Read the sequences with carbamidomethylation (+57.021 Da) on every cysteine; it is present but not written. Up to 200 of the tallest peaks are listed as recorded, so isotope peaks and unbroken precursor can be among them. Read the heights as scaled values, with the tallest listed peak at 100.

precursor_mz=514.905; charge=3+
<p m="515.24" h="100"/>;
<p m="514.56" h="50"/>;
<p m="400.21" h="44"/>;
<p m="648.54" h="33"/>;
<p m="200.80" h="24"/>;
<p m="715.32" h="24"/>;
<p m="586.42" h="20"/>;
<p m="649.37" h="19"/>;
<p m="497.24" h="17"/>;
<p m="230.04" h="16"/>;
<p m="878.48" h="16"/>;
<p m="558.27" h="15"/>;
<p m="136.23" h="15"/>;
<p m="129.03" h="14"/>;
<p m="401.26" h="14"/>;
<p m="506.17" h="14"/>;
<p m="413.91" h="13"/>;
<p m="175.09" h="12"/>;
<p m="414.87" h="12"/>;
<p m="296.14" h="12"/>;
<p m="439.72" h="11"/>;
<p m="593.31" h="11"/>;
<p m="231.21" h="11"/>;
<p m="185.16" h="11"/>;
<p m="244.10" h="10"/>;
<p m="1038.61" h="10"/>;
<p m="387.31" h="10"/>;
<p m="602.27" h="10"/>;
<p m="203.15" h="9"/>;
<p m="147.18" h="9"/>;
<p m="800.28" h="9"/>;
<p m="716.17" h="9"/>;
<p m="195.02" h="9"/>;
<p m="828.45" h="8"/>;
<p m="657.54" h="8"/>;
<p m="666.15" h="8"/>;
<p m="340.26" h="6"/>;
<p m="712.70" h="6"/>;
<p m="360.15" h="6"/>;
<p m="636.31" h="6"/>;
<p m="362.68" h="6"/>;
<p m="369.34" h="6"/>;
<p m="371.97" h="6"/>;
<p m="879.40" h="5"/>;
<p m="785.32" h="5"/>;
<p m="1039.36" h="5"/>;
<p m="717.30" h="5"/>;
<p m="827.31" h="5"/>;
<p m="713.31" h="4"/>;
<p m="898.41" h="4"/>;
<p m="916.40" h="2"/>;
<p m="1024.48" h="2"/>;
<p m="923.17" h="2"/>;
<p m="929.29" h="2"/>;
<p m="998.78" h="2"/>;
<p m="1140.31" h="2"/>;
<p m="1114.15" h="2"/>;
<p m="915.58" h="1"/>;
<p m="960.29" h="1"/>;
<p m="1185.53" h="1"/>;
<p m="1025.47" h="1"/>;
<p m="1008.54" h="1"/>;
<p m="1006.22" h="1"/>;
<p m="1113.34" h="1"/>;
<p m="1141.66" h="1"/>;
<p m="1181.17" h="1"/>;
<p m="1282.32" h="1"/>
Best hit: TQQFCYEADPKR (prob. 99%)
Modified residues: only the fixed ones
Chemical formula: C66H99N19O22S
Monoisotopic mass: 1541.6933 Da
Matched intensity: 36%
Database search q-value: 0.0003
Organism: Danio rerio
Neutral mass: 1541.693 Da
What each peak is:
mz,ion
136.23,immonium Y
175.09,y1
200.80,y3(2+)
230.04,b2
400.21,y3
401.26,y3 iso1
439.72,y7(2+)
497.24,y4-H2O
506.17,b8-H2O(2+) or b8-NH3(2+)
586.42,y5
593.31,y9(2+)
657.54,y10(2+)
715.32,y6
716.17,y6 iso1
878.48,y7
879.40,y7 iso1
929.29,a7
1185.53,y9

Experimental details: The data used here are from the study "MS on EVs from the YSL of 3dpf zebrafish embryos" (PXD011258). Source organism: Danio rerio. The sample: material: extracellular vesicles. The proteins were cleaved with trypsin. Fragmentation was carried out by HCD, with LTQ Orbitrap as the instrument. Fragment tolerance: 0.5 m/z.